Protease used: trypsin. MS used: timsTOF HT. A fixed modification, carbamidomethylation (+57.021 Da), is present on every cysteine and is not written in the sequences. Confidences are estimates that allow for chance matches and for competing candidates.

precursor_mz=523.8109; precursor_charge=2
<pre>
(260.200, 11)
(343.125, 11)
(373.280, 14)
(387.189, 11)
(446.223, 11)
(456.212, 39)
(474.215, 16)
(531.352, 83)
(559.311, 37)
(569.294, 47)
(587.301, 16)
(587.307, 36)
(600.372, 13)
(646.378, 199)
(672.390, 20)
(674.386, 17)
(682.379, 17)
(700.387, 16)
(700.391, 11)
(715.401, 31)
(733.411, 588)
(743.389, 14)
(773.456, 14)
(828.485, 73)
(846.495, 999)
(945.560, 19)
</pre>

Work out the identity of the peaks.
260.200 (y2 +IK) | 373.280 (y3 +I) | 531.352 (y5 +GT) | 646.378 (y6 +N(deam)) | 733.411 (y7 +S) | 846.495 (y8 +L) | 945.560 (y9 +V) | 715.401 (y7-H2O) | 828.485 (y8-H2O) | 387.189 (internal N(deam)GTI)

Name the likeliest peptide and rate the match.
TVLSN(deam)GTIIK - very strong

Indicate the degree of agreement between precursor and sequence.
That is an error of +5.1 ppm, since the calculated m/z is 523.8082.